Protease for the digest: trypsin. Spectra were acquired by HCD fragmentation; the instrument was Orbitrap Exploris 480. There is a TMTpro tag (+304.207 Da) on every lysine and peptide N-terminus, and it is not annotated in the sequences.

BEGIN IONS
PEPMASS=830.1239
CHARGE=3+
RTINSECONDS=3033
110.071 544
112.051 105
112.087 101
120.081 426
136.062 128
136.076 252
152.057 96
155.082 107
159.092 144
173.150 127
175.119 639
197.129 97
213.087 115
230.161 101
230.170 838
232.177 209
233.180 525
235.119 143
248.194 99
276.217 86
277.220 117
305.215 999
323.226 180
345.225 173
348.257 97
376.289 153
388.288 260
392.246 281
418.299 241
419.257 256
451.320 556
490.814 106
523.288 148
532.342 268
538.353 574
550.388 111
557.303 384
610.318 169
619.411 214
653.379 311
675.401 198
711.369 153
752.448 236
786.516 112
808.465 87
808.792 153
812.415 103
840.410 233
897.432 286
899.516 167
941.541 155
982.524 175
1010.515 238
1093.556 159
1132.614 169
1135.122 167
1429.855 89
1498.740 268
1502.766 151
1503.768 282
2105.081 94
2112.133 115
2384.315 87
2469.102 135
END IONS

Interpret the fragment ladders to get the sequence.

The precursor appears at m/z 830.1239 with charge 3+; its neutral mass is 2487.350 Da.

y series | from C-terminus | start H2O + H+ (19.018):
y1 451.320: +432.302 = K(+304.21)
y2 538.353: +87.033 = S
y3 653.379: +115.026 = D
y4 752.448: +99.069 = V
y5 899.516: +147.068 = F
MH+ minus the last y ion: 1588.84 = a gap, not read here

The b series is read from the N-terminus and starts from a proton (1.007):
b1 392.246: +391.239 = S with the terminal +304.21
b2 523.288: +131.042 = M
b3 610.318: +87.030 = S
b4 711.369: +101.051 = T
b5 840.410: +129.041 = E
b6 897.432: +57.022 = G
b7 1010.515: +113.083 = L/I

From b 1010.515, y 899.516 and the neutral mass: 579.33 = possibly K(+304.21) + M(+15.99) (order not shown)

Sequence with mass gaps: SMSTEGL[579.33 Da]FVDSK. Leu and Ile weigh the same, so both are written L.

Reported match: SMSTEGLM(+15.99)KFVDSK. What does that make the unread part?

579.33 Da is M(+15.99)K(+304.21), whose residues add up to 579.338.
The whole peptide comes to 2487.353 Da, against 2487.350 measured.

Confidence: confident, 99%
Peaks accounted for:
mz,ion
120.081,F immonium
305.215,whole tag
392.246,b1
451.320,y1
523.288,b2
538.353,y2
610.318,b3
653.379,y3
711.369,b4
752.448,y4
808.792,precursor-CH4SO³⁺
812.415,a5
840.410,b5
897.432,b6
899.516,y5
982.524,a7
1010.515,b7
1093.556,b8-CH4SO